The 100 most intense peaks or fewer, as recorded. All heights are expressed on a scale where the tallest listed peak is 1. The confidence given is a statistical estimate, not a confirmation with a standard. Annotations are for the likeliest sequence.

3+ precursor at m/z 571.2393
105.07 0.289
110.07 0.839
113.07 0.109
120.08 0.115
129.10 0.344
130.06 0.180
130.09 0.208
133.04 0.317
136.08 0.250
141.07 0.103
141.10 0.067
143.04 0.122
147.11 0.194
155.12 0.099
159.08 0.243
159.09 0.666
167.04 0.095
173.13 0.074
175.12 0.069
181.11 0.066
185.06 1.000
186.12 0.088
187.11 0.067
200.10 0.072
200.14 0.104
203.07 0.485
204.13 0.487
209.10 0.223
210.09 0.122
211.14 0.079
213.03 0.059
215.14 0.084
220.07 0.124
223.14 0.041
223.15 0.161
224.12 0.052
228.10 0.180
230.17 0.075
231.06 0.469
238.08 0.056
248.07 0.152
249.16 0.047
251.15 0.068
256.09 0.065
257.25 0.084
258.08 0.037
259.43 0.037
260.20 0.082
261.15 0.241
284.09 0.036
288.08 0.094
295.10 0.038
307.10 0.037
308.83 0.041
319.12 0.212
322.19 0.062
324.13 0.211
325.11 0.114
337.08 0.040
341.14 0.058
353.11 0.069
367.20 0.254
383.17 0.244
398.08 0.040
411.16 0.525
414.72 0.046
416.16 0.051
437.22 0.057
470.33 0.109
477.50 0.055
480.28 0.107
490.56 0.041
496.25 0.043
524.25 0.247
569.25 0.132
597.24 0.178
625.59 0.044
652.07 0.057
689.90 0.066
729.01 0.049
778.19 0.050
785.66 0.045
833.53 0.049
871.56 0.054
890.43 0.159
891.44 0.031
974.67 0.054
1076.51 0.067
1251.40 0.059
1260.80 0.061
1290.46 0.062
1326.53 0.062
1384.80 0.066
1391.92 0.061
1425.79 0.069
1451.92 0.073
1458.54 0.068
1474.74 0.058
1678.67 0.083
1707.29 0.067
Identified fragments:
y1 147.11
y2 204.13
y3 367.20
y4 480.28
y8 890.43
y9 1076.51
b2 231.06
b3 288.08
y1-H2O 129.10
y1-NH3 130.09
y2-H2O 186.12
y2-NH3 187.11
a2 203.07
int AHI 322.19
int DAH 324.13
int SDAH 411.16
int DAHI 437.22
imm H 110.07
imm C(cam) 133.04
imm Y 136.08
imm W 159.09
Possible sequences:
#1 DDGTSC(+57.02)WSDAHIYGK (confidence 99%)
PTMs: carbamidomethylation on C6
Molecular formula: C72H102N20O27S
Theoretical neutral mass: 1710.6944 Da
Precursor error: +1.0 ppm
Matched intensity: 43%
Cleavages seen: 8 of 14
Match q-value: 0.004
Species: Mytilus galloprovincialis
Observed mass: 1710.696 Da
Residues whose order the peaks leave open: T4-C6, S8-H11

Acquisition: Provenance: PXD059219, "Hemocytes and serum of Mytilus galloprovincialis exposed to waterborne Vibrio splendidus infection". Taxon: Mytilus galloprovincialis. Sample details: run type: fraction series; material: hemocytes; tmt mix: 5 control and 5 Vibrio splendidus infected pools; fraction: high pH fraction 1. Proteins were cut into peptides with trypsin. Mass spectrometer used: LTQ Orbitrap Elite.